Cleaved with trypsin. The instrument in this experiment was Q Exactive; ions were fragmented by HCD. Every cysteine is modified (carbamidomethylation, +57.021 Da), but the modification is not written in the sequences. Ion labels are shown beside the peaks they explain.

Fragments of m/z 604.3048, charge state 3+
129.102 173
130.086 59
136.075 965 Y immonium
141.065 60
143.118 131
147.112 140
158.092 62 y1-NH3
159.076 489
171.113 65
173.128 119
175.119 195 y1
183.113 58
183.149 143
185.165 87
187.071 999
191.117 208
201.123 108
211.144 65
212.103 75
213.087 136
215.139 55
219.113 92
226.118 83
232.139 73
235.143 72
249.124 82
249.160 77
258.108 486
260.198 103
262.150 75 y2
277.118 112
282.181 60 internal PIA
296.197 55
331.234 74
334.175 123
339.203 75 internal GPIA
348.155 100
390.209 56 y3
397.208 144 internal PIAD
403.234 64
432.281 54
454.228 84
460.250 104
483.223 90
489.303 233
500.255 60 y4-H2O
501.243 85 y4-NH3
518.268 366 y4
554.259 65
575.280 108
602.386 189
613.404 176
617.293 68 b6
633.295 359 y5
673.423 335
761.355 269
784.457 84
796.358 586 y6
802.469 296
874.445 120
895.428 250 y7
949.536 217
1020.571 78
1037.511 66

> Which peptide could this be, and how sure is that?
YGPIADVSIVYDQQSR
Reliability: 0.99

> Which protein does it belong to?
Transformer-2 protein homolog beta (TRA2B, P62995), residues 141 to 156.

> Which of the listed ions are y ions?
y1, y2, y3, y4, y5, y6 and y7.